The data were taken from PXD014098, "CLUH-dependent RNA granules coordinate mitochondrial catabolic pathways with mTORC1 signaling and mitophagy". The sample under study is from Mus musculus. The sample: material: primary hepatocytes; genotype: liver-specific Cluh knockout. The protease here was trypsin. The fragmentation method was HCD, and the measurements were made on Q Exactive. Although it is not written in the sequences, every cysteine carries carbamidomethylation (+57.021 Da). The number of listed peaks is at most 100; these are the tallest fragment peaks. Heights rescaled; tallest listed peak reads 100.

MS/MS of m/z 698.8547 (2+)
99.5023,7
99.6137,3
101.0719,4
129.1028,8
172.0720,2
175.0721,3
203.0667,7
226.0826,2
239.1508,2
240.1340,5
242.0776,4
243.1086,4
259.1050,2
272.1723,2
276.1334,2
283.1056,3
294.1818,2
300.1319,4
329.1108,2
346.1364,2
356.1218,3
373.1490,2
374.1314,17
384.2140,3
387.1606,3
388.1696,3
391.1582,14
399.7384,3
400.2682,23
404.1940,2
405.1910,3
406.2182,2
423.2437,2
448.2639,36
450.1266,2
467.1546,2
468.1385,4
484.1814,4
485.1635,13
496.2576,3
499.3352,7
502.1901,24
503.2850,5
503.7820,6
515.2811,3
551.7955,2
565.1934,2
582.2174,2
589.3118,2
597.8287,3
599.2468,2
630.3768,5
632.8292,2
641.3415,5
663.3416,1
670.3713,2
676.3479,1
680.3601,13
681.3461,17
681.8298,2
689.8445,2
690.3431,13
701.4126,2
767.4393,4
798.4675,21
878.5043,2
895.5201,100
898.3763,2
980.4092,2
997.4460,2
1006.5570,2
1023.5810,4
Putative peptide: DSGNQPPAMVPRK
Estimated probability: 99%
PTMs: none
Calculated monoisotopic mass: 1395.6929 Da
Matched intensity: 74%
Source protein: Glutathione S-transferase kappa 1 (Gstk1, Q9DCM2)
Protein's organism: Mus musculus
Measured neutral mass: 1395.695 Da
Order not fixed by the main ion series: G3-N4, P11-K13
Peak identities: Q immonium at 101.0719 | y1-H2O at 129.1028 | GN internal at 172.0720 | a2 at 175.0721 | b2 at 203.0667 | b3-H2O at 242.0776 | NQ internal at 243.1086 | SGN internal at 259.1050 | GNQ internal at 300.1319 | a4 at 346.1364 | b4-H2O at 356.1218 | b4 at 374.1314 | SGNQ internal at 387.1606 | y7 2+ at 399.7384 | y3 at 400.2682 | y8 2+ at 448.2639 | b5-H2O at 484.1814 | b5-NH3 at 485.1635 | PPAMV internal at 496.2576 | y4 at 499.3352 | b5 at 502.1901 | y9-NH3 2+ at 503.7820 | b6-NH3 at 582.2174 | y11-NH3 2+ at 589.3118 | y11 2+ at 597.8287 | b6 at 599.2468 | y5 at 630.3768 | y12-NH3 2+ at 632.8292 | y12 2+ at 641.3415 | precursor-H2O 2+ at 689.8445 | precursor-NH3 2+ at 690.3431 | y6 at 701.4126 | y7 at 798.4675 | y8 at 895.5201 | b9 at 898.3763 | b10-NH3 at 980.4092 | b10 at 997.4460 | y9-NH3 at 1006.5570 | y9 at 1023.5810